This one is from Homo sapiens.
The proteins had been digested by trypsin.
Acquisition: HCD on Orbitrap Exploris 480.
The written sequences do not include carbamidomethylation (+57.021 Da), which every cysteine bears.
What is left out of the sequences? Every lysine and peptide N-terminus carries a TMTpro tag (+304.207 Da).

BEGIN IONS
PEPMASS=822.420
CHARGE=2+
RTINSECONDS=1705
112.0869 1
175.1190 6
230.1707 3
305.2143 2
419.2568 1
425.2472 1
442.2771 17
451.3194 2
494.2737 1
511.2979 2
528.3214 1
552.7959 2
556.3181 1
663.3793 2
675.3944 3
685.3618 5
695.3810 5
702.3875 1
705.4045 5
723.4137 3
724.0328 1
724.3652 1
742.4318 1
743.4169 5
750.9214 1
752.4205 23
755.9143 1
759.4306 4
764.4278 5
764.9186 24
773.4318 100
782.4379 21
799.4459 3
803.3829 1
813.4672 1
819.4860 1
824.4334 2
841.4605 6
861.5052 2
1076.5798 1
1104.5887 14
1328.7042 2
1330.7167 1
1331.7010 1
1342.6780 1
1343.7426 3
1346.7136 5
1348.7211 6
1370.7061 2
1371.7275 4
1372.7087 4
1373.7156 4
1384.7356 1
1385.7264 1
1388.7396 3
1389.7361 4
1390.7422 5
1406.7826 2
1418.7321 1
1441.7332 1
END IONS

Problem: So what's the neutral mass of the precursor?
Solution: M = (m/z − 1.00728) × 2 = 1642.825 Da.

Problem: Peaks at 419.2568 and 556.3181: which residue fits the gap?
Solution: Here the gap is 137.0613, a match for histidine (H) with its residue mass of 137.0589.

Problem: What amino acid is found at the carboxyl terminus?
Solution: Arginine, i.e. R.

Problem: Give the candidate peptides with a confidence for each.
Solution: GGHERPPS(ph)PGLR, confident

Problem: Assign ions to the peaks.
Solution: 175.12 is y1, 442.28 is y4, 803.38 is y7, 419.26 is b2, 556.32 is b3, 685.36 is b4, 841.46 is b5, 425.25 is y4-NH3, 511.30 is y5-H3PO4, 705.40 is y7-H3PO4, 861.51 is y8-H3PO4, 824.43 is b5-NH3, 1104.59 is b8-H3PO4, 552.80 is b8-H3PO4²⁺, 528.32 is a3, 813.47 is a5, 773.43 is p-H3PO4²⁺, 112.09 is immonium R-NH3, 305.21 is intact tag

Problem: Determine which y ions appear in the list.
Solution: y1, y4 and y7.

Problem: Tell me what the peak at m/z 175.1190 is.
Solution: The m/z 175.1190 peak is y1, meaning the last residue (R), charge 1+.